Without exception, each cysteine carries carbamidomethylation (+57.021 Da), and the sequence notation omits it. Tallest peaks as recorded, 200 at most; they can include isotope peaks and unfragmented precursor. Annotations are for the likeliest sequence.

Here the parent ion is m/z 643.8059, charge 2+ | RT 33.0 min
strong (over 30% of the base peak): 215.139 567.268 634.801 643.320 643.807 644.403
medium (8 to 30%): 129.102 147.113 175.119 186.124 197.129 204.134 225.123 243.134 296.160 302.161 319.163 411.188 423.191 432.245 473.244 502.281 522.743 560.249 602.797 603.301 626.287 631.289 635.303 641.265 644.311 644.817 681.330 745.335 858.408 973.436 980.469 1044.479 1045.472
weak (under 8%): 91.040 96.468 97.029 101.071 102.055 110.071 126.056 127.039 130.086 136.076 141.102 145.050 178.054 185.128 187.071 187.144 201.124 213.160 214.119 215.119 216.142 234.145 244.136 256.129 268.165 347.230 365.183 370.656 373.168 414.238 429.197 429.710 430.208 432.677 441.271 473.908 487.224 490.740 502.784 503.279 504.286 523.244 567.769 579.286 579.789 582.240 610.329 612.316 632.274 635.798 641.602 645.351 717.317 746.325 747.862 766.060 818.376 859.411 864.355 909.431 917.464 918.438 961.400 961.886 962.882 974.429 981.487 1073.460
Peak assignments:
  147.113 y1+
  423.191 y3+
  560.249 y4+
  631.289 y5+
  745.335 y6+
  373.168 y6++
  858.408 y7+
  429.710 y7++
  973.436 y8+
  487.224 y8++
  1044.479 y9+
  522.743 y9++
  579.286 y10++
  243.134 b2+
  429.197 b4+
  129.102 y1-H2O+
  130.086 y1-NH3+
  681.330 y6-CH4SO+
  490.740 y9-CH4SO++
  225.123 b2-H2O+
  296.160 b3-H2O+
  411.188 b4-H2O+
  102.055 a1+
  215.139 a2+
  634.801 parent-H2O++
  643.807 parent++
  185.128 internal-IA
  187.071 internal-AD
  110.071 imm. H
  216.142 a2+ M+1
  244.136 b2+ M+1
  430.208 y7++ M+1
  523.244 y9++ M+1
  579.789 y10++ M+1
  635.303 parent-H2O++ M+1
  644.311 parent++ M+1
  644.817 parent++ M+2
  859.411 y7+ M+1
Assignment: EIADLNAHM(+15.99)EK, 99%
Modified residues: oxidation on M9
Mass error: -0.0 ppm
Cleavages seen: 9 of 10
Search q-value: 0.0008
Source protein: Myo-2 (WBGene00116910, A0A2A6D0B2)
Order not fixed by the main ion series: M9-E10

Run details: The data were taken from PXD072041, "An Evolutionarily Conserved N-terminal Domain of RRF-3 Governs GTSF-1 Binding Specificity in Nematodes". The study covers Caenorhabditis briggsae and Pristionchus pacificus. Experimental condition: material: whole animals (gravid adults); genotype: wild type; treatment: IgG control (rabbit IgG); time: adult; extract: immunoprecipitation. The peptides result from digestion with trypsin. Fragmentation: HCD; instrument: Q Exactive Plus.